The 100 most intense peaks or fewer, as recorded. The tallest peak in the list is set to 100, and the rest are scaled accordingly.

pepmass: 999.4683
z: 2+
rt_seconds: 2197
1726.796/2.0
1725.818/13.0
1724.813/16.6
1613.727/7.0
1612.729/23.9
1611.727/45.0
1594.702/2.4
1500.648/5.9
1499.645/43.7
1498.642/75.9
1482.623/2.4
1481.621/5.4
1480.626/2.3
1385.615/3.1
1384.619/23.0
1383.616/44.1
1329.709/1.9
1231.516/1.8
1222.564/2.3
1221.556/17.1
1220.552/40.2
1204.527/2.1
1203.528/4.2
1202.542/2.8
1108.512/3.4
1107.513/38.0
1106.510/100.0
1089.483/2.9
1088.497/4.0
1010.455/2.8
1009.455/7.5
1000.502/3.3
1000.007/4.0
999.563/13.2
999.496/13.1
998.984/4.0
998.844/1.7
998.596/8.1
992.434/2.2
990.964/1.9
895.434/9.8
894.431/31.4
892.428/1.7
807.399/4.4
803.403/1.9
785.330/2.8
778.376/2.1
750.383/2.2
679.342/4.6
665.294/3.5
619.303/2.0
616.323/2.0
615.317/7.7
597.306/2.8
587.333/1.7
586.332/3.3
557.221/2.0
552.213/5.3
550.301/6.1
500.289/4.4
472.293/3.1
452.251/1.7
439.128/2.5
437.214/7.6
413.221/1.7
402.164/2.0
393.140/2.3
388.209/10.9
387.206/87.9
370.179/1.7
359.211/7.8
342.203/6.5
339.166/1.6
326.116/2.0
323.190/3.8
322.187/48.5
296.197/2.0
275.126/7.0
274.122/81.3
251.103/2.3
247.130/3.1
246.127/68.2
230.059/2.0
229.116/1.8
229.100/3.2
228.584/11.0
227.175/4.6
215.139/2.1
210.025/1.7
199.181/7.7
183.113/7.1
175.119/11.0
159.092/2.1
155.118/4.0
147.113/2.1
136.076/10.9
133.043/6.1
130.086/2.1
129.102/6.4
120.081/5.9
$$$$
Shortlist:
- C(cam)LLIDYNPDSQELDFR (almost certain, 99%)
Molecular formula: C87H132N22O30S
Explained intensity: 88%
Backbone bonds with an ion: 14 of 15
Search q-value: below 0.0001
Source protein: Suppressor of SWI4 1 homolog (PPAN, Q9NQ55)
Taxon: Homo sapiens
Neutral mass: 1996.922 Da
Order not shown by the fragments: C1-L2
Peak annotations: {"175.119": "y_1", "322.187": "y_2", "437.214": "y_3", "550.301": "y_4", "679.342": "y_5", "807.399": "y_6", "894.431": "y_7", "1009.455": "y_8", "1106.510": "y_9", "1220.552": "y_10", "1383.616": "y_11", "1498.642": "y_12", "1611.727": "y_13", "1724.813": "y_14", "274.122": "b_2", "387.206": "b_3", "500.289": "b_4", "615.317": "b_5", "778.376": "b_6", "892.428": "b_7", "992.434": "y_8-NH3", "1088.497": "y_9-H2O", "1089.483": "y_9-NH3", "1202.542": "y_10-H2O", "1203.528": "y_10-NH3", "1480.626": "y_12-H2O", "1481.621": "y_12-NH3", "1594.702": "y_13-NH3", "597.306": "b_5-H2O", "133.043": "a_1", "246.127": "a_2", "359.211": "a_3", "472.293": "a_4", "750.383": "a_6", "199.181": "int. LL-CO", "227.175": "int. LL", "229.116": "int. ID", "342.203": "int. LID", "393.140": "int. DYN", "557.221": "int. PDSQE", "120.081": "immonium F", "136.076": "immonium Y", "247.130": "a_2 isotope", "275.126": "b_2 isotope", "323.190": "y_2 isotope", "388.209": "b_3 isotope", "616.323": "b_5 isotope", "895.434": "y_7 isotope", "1010.455": "y_8 isotope", "1107.513": "y_9 isotope", "1108.512": "y_9 2nd isotope", "1204.527": "y_10-NH3 isotope", "1221.556": "y_10 isotope", "1222.564": "y_10 2nd isotope", "1384.619": "y_11 isotope", "1385.615": "y_11 2nd isotope", "1482.623": "y_12-NH3 isotope", "1499.645": "y_12 isotope", "1500.648": "y_12 2nd isotope", "1612.729": "y_13 isotope", "1613.727": "y_13 2nd isotope", "1725.818": "y_14 isotope"}

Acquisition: The origin of the sample is Homo sapiens. Sample details: material: stress granule immunoprecipitate; genotype: FUS P525L; treatment: anti-GFP pull-down (GFP-G3BP1); stress: sodium arsenite 0.5 mM. Protease: trypsin. The mass spectrometer used was Orbitrap Exploris 480, with HCD as the fragmentation method.